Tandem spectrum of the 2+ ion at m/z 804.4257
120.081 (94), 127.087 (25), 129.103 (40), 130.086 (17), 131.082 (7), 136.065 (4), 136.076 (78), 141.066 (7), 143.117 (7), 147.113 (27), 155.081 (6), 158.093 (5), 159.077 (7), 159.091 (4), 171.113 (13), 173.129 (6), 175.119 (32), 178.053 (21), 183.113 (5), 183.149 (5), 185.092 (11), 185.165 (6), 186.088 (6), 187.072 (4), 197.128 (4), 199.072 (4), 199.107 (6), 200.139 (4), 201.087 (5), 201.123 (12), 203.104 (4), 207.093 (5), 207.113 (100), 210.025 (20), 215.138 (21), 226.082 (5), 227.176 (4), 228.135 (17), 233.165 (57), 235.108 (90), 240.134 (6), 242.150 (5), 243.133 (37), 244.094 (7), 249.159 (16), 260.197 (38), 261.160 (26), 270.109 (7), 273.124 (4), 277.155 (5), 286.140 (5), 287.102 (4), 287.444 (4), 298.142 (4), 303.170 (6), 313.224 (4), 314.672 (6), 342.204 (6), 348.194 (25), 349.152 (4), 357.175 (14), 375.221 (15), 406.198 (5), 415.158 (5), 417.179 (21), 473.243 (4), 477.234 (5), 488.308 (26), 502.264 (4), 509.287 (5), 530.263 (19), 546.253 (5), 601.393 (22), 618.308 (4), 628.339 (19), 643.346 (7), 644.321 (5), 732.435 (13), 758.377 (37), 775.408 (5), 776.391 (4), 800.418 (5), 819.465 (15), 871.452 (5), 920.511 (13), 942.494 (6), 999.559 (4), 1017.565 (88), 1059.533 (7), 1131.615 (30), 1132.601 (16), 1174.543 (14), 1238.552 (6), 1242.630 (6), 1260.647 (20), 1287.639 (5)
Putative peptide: AYLENPTSMILDLK
Probability: 90%
Modifications: none; Theoretical neutral mass: 1606.8276 Da; Precursor mass error: +5.7 ppm; Explained intensity: 58%; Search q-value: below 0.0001; Measured neutral mass: 1606.837 Da; Residues the ladder does not order: A1-Y2
Peak annotations: 129.103: y1-H2O+; 130.086: y1-NH3+; 136.076: imm. Y; 147.113: y1+; 171.113: int. PT-CO; 199.107: int. PT; 207.113: a2+; 215.138: int. LE-CO; 226.082: int. EN-H2O; 227.176: int. IL; 235.108: b2+; 243.133: int. LE; 244.094: int. EN; 249.159: int. YL-CO; 260.197: y2+; 277.155: int. YL; 286.140: int. PTS; 342.204: int. ILD; 348.194: b3+; 357.175: int. LEN; 375.221: y3+; 406.198: int. YLE; 417.179: int. PTSM; 473.243: int. MILD; 477.234: b4+; 488.308: y4+; 509.287: y9++; 530.263: int. PTSMI; 601.393: y5+; 643.346: int. PTSMIL; 732.435: y6+; 819.465: y7+; 920.511: y8+; 999.559: y9-H2O+; 1017.565: y9+; 1131.615: y10+; 1242.630: y11-H2O+; 1260.647: y11+

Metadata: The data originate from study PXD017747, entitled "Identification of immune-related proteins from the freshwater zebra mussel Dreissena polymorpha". Taxonomy: Dreissena polymorpha. Proteins were proteolysed with trypsin. The mass spectrometer used for acquisition was Q Exactive HF.